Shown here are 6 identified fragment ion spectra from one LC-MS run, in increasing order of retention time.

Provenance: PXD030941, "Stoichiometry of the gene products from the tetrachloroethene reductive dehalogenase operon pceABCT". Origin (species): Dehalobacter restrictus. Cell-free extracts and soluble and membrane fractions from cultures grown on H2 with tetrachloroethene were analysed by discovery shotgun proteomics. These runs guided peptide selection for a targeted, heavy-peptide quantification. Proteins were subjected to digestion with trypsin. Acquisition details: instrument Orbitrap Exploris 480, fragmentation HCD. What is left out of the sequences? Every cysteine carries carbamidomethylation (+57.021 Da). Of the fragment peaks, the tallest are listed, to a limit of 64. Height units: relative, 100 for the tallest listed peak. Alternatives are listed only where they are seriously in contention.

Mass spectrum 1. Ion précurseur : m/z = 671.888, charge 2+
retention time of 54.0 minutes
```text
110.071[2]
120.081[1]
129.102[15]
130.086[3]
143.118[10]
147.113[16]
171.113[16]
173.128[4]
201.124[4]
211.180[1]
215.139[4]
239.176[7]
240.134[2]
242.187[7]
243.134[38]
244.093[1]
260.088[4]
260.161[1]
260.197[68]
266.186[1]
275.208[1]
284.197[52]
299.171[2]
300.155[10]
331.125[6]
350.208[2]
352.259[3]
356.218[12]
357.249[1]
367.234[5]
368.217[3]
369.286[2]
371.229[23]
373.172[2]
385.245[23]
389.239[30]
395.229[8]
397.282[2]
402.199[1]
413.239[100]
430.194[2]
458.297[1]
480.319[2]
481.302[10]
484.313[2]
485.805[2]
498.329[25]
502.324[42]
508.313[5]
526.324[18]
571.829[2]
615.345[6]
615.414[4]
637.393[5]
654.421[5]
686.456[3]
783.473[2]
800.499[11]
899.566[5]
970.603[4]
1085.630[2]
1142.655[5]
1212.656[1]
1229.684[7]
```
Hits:
  ISGDAVNALLNKK, probability 90%
Chemical formula: C58H103N17O19
Calculated mass: 1341.7616 Da
Species: Dehalobacter restrictus
Assigned peaks:
```text
110.071[2] (n/a)
120.081[1] (n/a)
129.102[15] (y1-H2O+)
130.086[3] (y1-NH3+)
143.118[10] (n/a)
147.113[16] (y1+)
171.113[16] (n/a)
173.128[4] (a2+)
201.124[4] (b2+)
211.180[1] (n/a)
215.139[4] (n/a)
239.176[7] (n/a)
240.134[2] (b3-H2O+)
242.187[7] (n/a)
243.134[38] (n/a)
244.093[1] (n/a)
260.088[4] (n/a)
260.161[1] (n/a)
260.197[68] (n/a)
266.186[1] (n/a)
275.208[1] (y2+)
284.197[52] (n/a)
299.171[2] (n/a)
300.155[10] (n/a)
331.125[6] (n/a)
350.208[2] (n/a)
352.259[3] (n/a)
356.218[12] (n/a)
357.249[1] (n/a)
367.234[5] (n/a)
368.217[3] (n/a)
369.286[2] (n/a)
371.229[23] (n/a)
373.172[2] (b4+)
385.245[23] (n/a)
389.239[30] (n/a)
395.229[8] (n/a)
397.282[2] (n/a)
402.199[1] (n/a)
413.239[100] (n/a)
430.194[2] (n/a)
458.297[1] (n/a)
480.319[2] (n/a)
481.302[10] (n/a)
484.313[2] (n/a)
485.805[2] (y9++)
498.329[25] (n/a)
502.324[42] (n/a)
508.313[5] (n/a)
526.324[18] (n/a)
571.829[2] (y11++)
615.345[6] (y12++)
615.414[4] (y5+)
637.393[5] (n/a)
654.421[5] (n/a)
686.456[3] (y6+)
783.473[2] (y7-NH3+)
800.499[11] (y7+)
899.566[5] (y8+)
970.603[4] (y9+)
1085.630[2] (y10+)
1142.655[5] (y11+)
1212.656[1] (y12-NH3+)
1229.684[7] (y12+)
```

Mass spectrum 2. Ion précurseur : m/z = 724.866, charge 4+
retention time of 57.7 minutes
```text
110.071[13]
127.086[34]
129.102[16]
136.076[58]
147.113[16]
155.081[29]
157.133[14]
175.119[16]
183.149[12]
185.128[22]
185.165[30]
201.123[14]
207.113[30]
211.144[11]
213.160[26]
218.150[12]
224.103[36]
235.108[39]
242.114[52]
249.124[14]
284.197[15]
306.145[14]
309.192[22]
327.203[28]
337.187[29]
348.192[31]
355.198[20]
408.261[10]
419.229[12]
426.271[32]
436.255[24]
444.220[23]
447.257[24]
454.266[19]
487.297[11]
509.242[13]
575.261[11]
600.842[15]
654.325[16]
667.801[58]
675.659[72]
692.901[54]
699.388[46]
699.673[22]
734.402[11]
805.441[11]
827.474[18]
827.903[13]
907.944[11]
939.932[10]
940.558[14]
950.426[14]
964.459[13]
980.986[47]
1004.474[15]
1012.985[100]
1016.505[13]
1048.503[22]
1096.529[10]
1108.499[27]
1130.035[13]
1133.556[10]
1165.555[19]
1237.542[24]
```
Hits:
  GPSLVIAYAPCINHGIHSGM(ox)ATSVTQAK, probability 99%
Chemical formula: C125H202N36O39S2
Calculated mass: 2895.4371 Da
Species: Dehalobacter restrictus
Assigned peaks:
```text
110.071[13] (imm(H))
127.086[34] (a2+)
129.102[16] (y1-H2O+)
136.076[58] (imm(Y))
147.113[16] (y1+)
155.081[29] (b2+)
157.133[14] (int. IA-CO)
175.119[16] (n/a)
183.149[12] (n/a)
185.128[22] (int. IA)
185.165[30] (int. LV-CO)
201.123[14] (y2-NH3+)
207.113[30] (int. AY-CO)
211.144[11] (n/a)
213.160[26] (int. LV)
218.150[12] (y2+)
224.103[36] (b3-H2O+)
235.108[39] (int. AY)
242.114[52] (b3+)
249.124[14] (n/a)
284.197[15] (int. VIA)
306.145[14] (int. AYA)
309.192[22] (n/a)
327.203[28] (a4+)
337.187[29] (b4-H2O+)
348.192[31] (int. IAY)
355.198[20] (b4+)
408.261[10] (n/a)
419.229[12] (int. IAYA)
426.271[32] (a5+)
436.255[24] (b5-H2O+)
444.220[23] (n/a)
447.257[24] (y4+)
454.266[19] (b5+)
487.297[11] (n/a)
509.242[13] (n/a)
575.261[11] (n/a)
600.842[15] (n/a)
654.325[16] (n/a)
667.801[58] (n/a)
675.659[72] (y19+++)
692.901[54] (n/a)
699.388[46] (n/a)
699.673[22] (n/a)
734.402[11] (y7+)
805.441[11] (y8+)
827.474[18] (n/a)
827.903[13] (y16++)
907.944[11] (n/a)
939.932[10] (n/a)
940.558[14] (n/a)
950.426[14] (n/a)
964.459[13] (y18++)
980.986[47] (y19-CH4SO++)
1004.474[15] (y19-NH3++)
1012.985[100] (y19++)
1016.505[13] (y20-CH4SO++)
1048.503[22] (y20++)
1096.529[10] (y11+)
1108.499[27] (n/a)
1130.035[13] (y21++)
1133.556[10] (y22-CH4SO++)
1165.555[19] (y22++)
1237.542[24] (n/a)
```

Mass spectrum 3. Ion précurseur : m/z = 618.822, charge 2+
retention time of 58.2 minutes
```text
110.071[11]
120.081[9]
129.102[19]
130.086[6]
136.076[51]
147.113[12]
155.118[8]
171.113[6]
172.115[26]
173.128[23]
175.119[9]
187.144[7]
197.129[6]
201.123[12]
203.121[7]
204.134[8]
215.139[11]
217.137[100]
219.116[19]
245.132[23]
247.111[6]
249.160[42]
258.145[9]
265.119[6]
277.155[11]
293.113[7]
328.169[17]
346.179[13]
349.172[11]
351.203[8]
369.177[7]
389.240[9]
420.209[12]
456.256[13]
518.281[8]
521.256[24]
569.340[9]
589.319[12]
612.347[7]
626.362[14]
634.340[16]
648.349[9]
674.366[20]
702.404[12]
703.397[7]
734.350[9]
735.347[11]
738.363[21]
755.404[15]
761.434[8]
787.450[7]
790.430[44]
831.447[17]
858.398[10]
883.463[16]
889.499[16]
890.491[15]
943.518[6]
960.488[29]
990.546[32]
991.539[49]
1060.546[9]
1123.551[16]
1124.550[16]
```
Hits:
  IYEELAELEK, probability 99%
Chemical formula: C56H89N11O20
Calculated mass: 1235.6285 Da
Species: Dehalobacter restrictus
Assigned peaks:
```text
110.071[11] (n/a)
120.081[9] (n/a)
129.102[19] (y1-H2O+)
130.086[6] (y1-NH3+)
136.076[51] (imm(Y))
147.113[12] (y1+)
155.118[8] (n/a)
171.113[6] (n/a)
172.115[26] (n/a)
173.128[23] (n/a)
175.119[9] (n/a)
187.144[7] (n/a)
197.129[6] (n/a)
201.123[12] (n/a)
203.121[7] (n/a)
204.134[8] (n/a)
215.139[11] (n/a)
217.137[100] (n/a)
219.116[19] (n/a)
245.132[23] (n/a)
247.111[6] (n/a)
249.160[42] (a2+)
258.145[9] (y2-H2O+)
265.119[6] (n/a)
277.155[11] (b2+)
293.113[7] (n/a)
328.169[17] (n/a)
346.179[13] (n/a)
349.172[11] (n/a)
351.203[8] (n/a)
369.177[7] (n/a)
389.240[9] (y3+)
420.209[12] (n/a)
456.256[13] (n/a)
518.281[8] (y4+)
521.256[24] (n/a)
569.340[9] (n/a)
589.319[12] (y5+)
612.347[7] (n/a)
626.362[14] (n/a)
634.340[16] (n/a)
648.349[9] (n/a)
674.366[20] (n/a)
702.404[12] (y6+)
703.397[7] (n/a)
734.350[9] (n/a)
735.347[11] (n/a)
738.363[21] (n/a)
755.404[15] (n/a)
761.434[8] (n/a)
787.450[7] (n/a)
790.430[44] (n/a)
831.447[17] (y7+)
858.398[10] (n/a)
883.463[16] (n/a)
889.499[16] (n/a)
890.491[15] (n/a)
943.518[6] (n/a)
960.488[29] (y8+)
990.546[32] (n/a)
991.539[49] (n/a)
1060.546[9] (n/a)
1123.551[16] (y9+)
1124.550[16] (y9+ 13C)
```
Looks chimeric with: MITVGVITASDK, charge 2, m/z 617.84; its peaks: 245.132 (b2+), 346.179 (b3+), 349.172 (y3+), 420.209 (y4+), 521.256 (y5+), 634.340 (y6+), 790.430 (y8+), 889.499 (y9+), 990.546 (y10+)

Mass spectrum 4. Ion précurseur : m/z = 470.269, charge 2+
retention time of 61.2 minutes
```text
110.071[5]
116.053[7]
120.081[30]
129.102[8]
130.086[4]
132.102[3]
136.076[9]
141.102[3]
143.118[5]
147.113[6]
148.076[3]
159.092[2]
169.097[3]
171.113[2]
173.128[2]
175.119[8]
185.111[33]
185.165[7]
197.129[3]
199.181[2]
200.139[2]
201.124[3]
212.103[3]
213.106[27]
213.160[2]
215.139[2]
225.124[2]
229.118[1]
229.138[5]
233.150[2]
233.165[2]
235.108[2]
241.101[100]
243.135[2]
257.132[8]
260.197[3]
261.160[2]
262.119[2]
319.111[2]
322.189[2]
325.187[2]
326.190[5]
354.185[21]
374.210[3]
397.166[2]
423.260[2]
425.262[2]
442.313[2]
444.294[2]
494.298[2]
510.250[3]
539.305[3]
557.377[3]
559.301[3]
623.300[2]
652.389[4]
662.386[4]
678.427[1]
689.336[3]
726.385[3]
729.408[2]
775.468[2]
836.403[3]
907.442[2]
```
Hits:
  FNALAYIK, probability 90%
Chemical formula: C46H70N10O11
Calculated mass: 938.5226 Da
Assigned peaks:
```text
110.071[5] (n/a)
116.053[7] (n/a)
120.081[30] (imm(F))
129.102[8] (y1-H2O+)
130.086[4] (y1-NH3+)
132.102[3] (n/a)
136.076[9] (imm(Y))
141.102[3] (n/a)
143.118[5] (n/a)
147.113[6] (y1+)
148.076[3] (n/a)
159.092[2] (n/a)
169.097[3] (n/a)
171.113[2] (n/a)
173.128[2] (n/a)
175.119[8] (n/a)
185.111[33] (n/a)
185.165[7] (n/a)
197.129[3] (n/a)
199.181[2] (n/a)
200.139[2] (n/a)
201.124[3] (n/a)
212.103[3] (n/a)
213.106[27] (n/a)
213.160[2] (n/a)
215.139[2] (n/a)
225.124[2] (n/a)
229.118[1] (n/a)
229.138[5] (n/a)
233.150[2] (n/a)
233.165[2] (n/a)
235.108[2] (n/a)
241.101[100] (n/a)
243.135[2] (n/a)
257.132[8] (n/a)
260.197[3] (y2+)
261.160[2] (n/a)
262.119[2] (b2+)
319.111[2] (n/a)
322.189[2] (n/a)
325.187[2] (n/a)
326.190[5] (n/a)
354.185[21] (n/a)
374.210[3] (n/a)
397.166[2] (n/a)
423.260[2] (y3+)
425.262[2] (n/a)
442.313[2] (n/a)
444.294[2] (n/a)
494.298[2] (y4+)
510.250[3] (n/a)
539.305[3] (n/a)
557.377[3] (n/a)
559.301[3] (n/a)
623.300[2] (n/a)
652.389[4] (n/a)
662.386[4] (n/a)
678.427[1] (n/a)
689.336[3] (n/a)
726.385[3] (n/a)
729.408[2] (n/a)
775.468[2] (n/a)
836.403[3] (n/a)
907.442[2] (n/a)
```

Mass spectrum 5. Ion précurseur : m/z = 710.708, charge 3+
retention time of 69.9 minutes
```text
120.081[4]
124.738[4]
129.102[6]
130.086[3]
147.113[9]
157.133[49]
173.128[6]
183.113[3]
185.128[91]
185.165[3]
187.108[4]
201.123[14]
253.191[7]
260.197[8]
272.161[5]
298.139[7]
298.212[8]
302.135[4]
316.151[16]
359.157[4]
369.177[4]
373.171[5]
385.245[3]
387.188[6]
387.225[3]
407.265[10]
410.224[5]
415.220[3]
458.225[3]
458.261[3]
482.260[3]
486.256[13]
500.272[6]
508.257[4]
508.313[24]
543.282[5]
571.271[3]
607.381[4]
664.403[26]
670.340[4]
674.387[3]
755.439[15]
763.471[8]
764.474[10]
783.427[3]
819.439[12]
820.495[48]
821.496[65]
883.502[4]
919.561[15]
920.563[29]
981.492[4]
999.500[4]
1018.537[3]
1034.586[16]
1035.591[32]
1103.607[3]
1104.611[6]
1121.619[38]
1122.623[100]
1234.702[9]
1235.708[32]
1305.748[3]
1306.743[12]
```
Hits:
  ALEQEVIDTIAQPTLSVM(ox)R, probability 90%
Chemical formula: C91H156N24O32S
Calculated mass: 2129.1038 Da
Species: Dehalobacter restrictus
Assigned peaks:
```text
120.081[4] (n/a)
124.738[4] (n/a)
129.102[6] (n/a)
130.086[3] (n/a)
147.113[9] (n/a)
157.133[49] (a2+)
173.128[6] (n/a)
183.113[3] (n/a)
185.128[91] (b2+)
185.165[3] (n/a)
187.108[4] (n/a)
201.123[14] (n/a)
253.191[7] (n/a)
260.197[8] (n/a)
272.161[5] (n/a)
298.139[7] (n/a)
298.212[8] (n/a)
302.135[4] (n/a)
316.151[16] (n/a)
359.157[4] (n/a)
369.177[4] (n/a)
373.171[5] (n/a)
385.245[3] (n/a)
387.188[6] (n/a)
387.225[3] (n/a)
407.265[10] (n/a)
410.224[5] (y7++)
415.220[3] (n/a)
458.225[3] (n/a)
458.261[3] (n/a)
482.260[3] (n/a)
486.256[13] (n/a)
500.272[6] (n/a)
508.257[4] (y4+)
508.313[24] (n/a)
543.282[5] (a5+)
571.271[3] (b5+)
607.381[4] (n/a)
664.403[26] (n/a)
670.340[4] (b6+)
674.387[3] (n/a)
755.439[15] (y7-CH4SO+)
763.471[8] (n/a)
764.474[10] (n/a)
783.427[3] (b7+)
819.439[12] (y7+)
820.495[48] (n/a)
821.496[65] (n/a)
883.502[4] (y8-CH4SO+)
919.561[15] (n/a)
920.563[29] (n/a)
981.492[4] (b9-H2O+)
999.500[4] (b9+)
1018.537[3] (y9+)
1034.586[16] (n/a)
1035.591[32] (n/a)
1103.607[3] (n/a)
1104.611[6] (n/a)
1121.619[38] (n/a)
1122.623[100] (n/a)
1234.702[9] (n/a)
1235.708[32] (n/a)
1305.748[3] (n/a)
1306.743[12] (n/a)
```
Looks chimeric with: IAISDVGVGVTFLK, charge 2, m/z 709.92; its peaks: 147.113 (y1+), 260.197 (y2+), 298.212 (b3+), 385.245 (b4+), 407.265 (y3+), 500.272 (b5+), 508.313 (y4+), 607.381 (y5+), 664.403 (y6+), 763.471 (y7+), 820.495 (y8+), 919.561 (y9+), 1034.586 (y10+), 1121.619 (y11+), 1234.702 (y12+), 1305.748 (y13+)

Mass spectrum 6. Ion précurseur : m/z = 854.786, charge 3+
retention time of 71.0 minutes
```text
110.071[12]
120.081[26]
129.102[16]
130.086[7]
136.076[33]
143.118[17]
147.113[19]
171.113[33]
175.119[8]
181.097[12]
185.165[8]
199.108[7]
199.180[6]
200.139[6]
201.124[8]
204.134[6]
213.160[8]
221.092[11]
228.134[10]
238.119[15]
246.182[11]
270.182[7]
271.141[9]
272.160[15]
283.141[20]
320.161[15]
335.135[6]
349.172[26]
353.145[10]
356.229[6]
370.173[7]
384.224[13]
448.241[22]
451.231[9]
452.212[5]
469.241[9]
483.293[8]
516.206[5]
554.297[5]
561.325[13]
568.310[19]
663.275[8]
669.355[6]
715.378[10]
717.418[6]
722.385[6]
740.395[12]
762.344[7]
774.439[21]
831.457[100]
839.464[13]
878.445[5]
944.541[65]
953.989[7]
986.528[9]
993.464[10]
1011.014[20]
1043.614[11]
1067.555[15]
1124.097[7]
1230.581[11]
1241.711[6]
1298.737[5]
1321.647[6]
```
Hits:
  AVTPGQSVVFYDGPTVLGGGVIVSDK, probability 99%
Chemical formula: C116H184N28O37
Calculated mass: 2561.3377 Da
Species: Dehalobacter restrictus
Assigned peaks:
```text
110.071[12] (n/a)
120.081[26] (imm(F))
129.102[16] (y1-H2O+)
130.086[7] (y1-NH3+)
136.076[33] (imm(Y))
143.118[17] (a2+)
147.113[19] (y1+)
171.113[33] (b2+)
175.119[8] (n/a)
181.097[12] (int. TP-H2O)
185.165[8] (int. VL-CO)
199.108[7] (int. TP)
199.180[6] (n/a)
200.139[6] (n/a)
201.124[8] (int. VT)
204.134[6] (n/a)
213.160[8] (int. VL)
221.092[11] (n/a)
228.134[10] (int. LGG)
238.119[15] (n/a)
246.182[11] (n/a)
270.182[7] (int. VLG)
271.141[9] (int. GGGV)
272.160[15] (b3+)
283.141[20] (int. PGQ)
320.161[15] (n/a)
335.135[6] (n/a)
349.172[26] (y3+)
353.145[10] (n/a)
356.229[6] (n/a)
370.173[7] (int. PGQS)
384.224[13] (n/a)
448.241[22] (y4+)
451.231[9] (n/a)
452.212[5] (n/a)
469.241[9] (int. PGQSV)
483.293[8] (n/a)
516.206[5] (n/a)
554.297[5] (b6+)
561.325[13] (y5+)
568.310[19] (int. PGQSVV)
663.275[8] (n/a)
669.355[6] (n/a)
715.378[10] (n/a)
717.418[6] (y7+)
722.385[6] (b8-H2O+)
740.395[12] (b8+)
762.344[7] (n/a)
774.439[21] (y8+)
831.457[100] (y9+)
839.464[13] (b9+)
878.445[5] (n/a)
944.541[65] (y10+)
953.989[7] (n/a)
986.528[9] (b10+)
993.464[10] (n/a)
1011.014[20] (n/a)
1043.614[11] (y11+)
1067.555[15] (n/a)
1124.097[7] (n/a)
1230.581[11] (n/a)
1241.711[6] (y13+)
1298.737[5] (y14+)
1321.647[6] (b13+)
```